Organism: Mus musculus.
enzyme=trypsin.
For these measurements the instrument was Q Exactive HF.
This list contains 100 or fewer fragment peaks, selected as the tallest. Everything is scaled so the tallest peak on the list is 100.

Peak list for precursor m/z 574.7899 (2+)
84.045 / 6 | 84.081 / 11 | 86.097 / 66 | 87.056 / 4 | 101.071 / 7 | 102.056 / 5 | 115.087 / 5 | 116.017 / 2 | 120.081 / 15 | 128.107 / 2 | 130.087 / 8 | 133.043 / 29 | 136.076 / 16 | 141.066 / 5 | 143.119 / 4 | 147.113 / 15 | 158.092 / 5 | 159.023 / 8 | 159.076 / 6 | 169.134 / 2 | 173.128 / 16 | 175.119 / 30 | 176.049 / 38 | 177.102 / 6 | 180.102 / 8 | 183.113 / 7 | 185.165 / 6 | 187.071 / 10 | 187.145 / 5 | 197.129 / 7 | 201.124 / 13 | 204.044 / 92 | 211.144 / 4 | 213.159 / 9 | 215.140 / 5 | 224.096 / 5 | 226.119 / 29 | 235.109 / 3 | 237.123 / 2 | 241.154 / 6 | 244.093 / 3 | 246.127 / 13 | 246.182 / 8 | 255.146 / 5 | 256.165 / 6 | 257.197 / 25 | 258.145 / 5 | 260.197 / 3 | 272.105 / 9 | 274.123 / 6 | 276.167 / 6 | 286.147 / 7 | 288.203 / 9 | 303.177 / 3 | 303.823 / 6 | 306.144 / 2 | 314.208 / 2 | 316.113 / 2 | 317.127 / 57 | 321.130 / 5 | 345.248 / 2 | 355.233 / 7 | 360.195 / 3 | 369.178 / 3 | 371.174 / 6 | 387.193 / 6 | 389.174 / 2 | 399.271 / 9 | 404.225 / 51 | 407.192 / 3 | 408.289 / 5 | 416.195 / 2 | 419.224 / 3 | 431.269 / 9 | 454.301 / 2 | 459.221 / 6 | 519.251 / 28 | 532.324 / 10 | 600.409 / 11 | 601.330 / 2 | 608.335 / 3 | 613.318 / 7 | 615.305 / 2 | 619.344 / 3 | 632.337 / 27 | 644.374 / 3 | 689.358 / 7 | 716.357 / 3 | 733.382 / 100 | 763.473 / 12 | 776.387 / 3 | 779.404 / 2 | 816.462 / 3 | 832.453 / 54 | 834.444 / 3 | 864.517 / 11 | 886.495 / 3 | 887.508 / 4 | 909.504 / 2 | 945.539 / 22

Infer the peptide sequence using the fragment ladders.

A neutral mass of 1147.565 Da follows from the precursor at m/z 574.7899 with charge 2+.

The y series is read from the C-terminus and starts from water plus a proton (19.018):
y1 175.119: +156.101 = R
y2 303.177: +128.058 = Q
y3 404.225: +101.048 = T
y4 519.251: +115.026 = D
y5 632.337: +113.086 = L/I
y6 733.382: +101.045 = T
y7 832.453: +99.071 = V
y8 945.539: +113.086 = L/I
From the last y ion up to MH+: 203.03 = C(+57.02) with the terminal +43.01

b fragments, read from the N-terminus, starting with one proton (1.007):
b1 204.044: +203.037 = C(+57.02) with the terminal +43.01
b2 317.127: +113.083 = L/I
b3 416.195: +99.068 = V

Peptide match [Carbamyl]-C[Carbamidomethyl]LVTLDTQR; calc. mass 1147.566 Da. The masses do not tell L from I, so that choice is not read from the ladders.

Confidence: 0.90
Marked peaks:
84.045 → imm Q-NH3
86.097 → imm L/I
101.071 → imm Q
133.043 → imm C(cam)
158.092 → y1-NH3+
173.128 → internal VT-CO
175.119 → y1+
176.049 → a1+
183.113 → internal VT-H2O
185.165 → internal LV-CO
187.145 → internal TL-CO
197.129 → internal TL-H2O
201.124 → internal VT
204.044 → b1+
213.159 → internal LV
215.140 → internal TL
303.177 → y2+
314.208 → internal LVT
317.127 → b2+
404.225 → y3+
416.195 → b3+
519.251 → y4+
615.305 → y5-NH3+
632.337 → y5+
716.357 → y6-NH3+
733.382 → y6+
832.453 → y7+
945.539 → y8+